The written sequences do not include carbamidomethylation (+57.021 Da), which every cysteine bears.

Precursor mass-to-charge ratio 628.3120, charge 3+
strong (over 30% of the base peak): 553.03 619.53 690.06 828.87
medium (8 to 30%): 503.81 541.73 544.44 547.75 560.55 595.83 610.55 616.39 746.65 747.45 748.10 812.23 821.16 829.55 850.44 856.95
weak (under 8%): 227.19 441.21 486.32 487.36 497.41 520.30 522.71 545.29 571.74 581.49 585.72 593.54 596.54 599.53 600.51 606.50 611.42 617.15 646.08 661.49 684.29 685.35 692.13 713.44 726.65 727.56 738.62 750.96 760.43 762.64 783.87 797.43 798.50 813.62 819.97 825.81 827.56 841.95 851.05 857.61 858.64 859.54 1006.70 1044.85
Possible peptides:
1. ELFDGMAIPTSEDWK(+8.01)K(+8.01)	fairly confident, 90%
Mods: a heavy SILAC label on K15 and a heavy SILAC label on K16
Precursor error: -0.6 ppm
Explained intensity: 28%
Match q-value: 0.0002
From protein: Ribonucleoside-diphosphate reductase (nrdE, A0A0H3KF30)
Measured neutral mass: 1881.914 Da
Residues whose order the peaks leave open: E1-L2, P9-K16
Peak annotations:
* 503.81 = y8++
* 547.75 = y14+++
* 560.55 = y9++
* 595.83 = y10++
* 661.49 = y11++
* 690.06 = y12++
* 747.45 = y13++
* 812.23 = y14-H2O++ or y14-NH3++
* 821.16 = y14++

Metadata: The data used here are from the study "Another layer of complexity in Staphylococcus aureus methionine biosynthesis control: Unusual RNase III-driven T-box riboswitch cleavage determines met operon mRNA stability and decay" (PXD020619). The sample under study is from Staphylococcus aureus subsp. aureus str. Newman. Protein digestion was performed with trypsin. The spectra were recorded with CID fragmentation. MS2 resolution: low (0.5 m/z tolerance).